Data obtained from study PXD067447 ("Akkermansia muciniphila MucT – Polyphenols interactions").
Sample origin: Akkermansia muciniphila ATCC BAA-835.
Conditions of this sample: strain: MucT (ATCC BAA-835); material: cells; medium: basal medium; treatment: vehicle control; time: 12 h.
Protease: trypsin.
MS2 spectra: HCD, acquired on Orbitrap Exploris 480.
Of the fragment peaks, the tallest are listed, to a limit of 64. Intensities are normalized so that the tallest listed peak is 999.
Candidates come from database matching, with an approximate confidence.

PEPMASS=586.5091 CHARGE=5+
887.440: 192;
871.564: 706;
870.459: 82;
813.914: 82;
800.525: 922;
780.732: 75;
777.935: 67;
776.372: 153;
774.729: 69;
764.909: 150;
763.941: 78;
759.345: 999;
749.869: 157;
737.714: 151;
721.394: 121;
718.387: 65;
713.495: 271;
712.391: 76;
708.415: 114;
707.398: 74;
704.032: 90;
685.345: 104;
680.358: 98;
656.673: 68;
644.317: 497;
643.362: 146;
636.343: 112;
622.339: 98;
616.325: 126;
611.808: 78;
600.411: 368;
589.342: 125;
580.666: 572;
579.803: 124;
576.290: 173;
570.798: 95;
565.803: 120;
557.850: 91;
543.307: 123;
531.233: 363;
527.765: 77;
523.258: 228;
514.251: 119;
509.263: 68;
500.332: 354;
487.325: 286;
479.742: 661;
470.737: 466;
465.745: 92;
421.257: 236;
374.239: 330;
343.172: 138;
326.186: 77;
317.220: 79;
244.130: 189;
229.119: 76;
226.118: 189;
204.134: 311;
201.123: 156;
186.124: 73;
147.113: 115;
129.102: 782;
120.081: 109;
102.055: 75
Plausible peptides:
1. HLGIPAETAAEVLKEFAPPGHRCETVR (99%)
Chemical formula: C129H206N38O38S | Mass error: +0.5 ppm | Share of listed intensity explained: 16% | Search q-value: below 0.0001 | Protein match: UDP-N-acetylmuramoylalanine--D-glutamate ligase (murD, B2UPV8) | Position in protein: 277-303 | Protein's organism: Akkermansia muciniphila | Residues whose order the peaks leave open: H1-I4, P5-A6, E11-V12, P19-R27
Fragment assignments:
102.06	Imm-E
120.08	Imm-F
244.13	y4-NH3++
421.26	b4
527.77	y9++
576.29	y10++
589.34	b6
611.81	y11++
656.67	y17+++
680.36	y18+++
685.35	y12++
704.03	y19+++
707.40	b14-NH3++
718.39	b7
737.71	y20+++
749.87	y13++
780.73	y21+++
813.91	y14++
870.46	y15++
Apparently also in the isolation window: RADGMLDKASILLGLGK (3+), giving y1 147.11, y2 204.13, y3 317.22, b3 343.17, y4 374.24, y5 487.33, b5 531.23, y6 600.41, b6 644.32, y7 713.50, b7 759.35, y8 800.53, y9 871.56, b8 887.44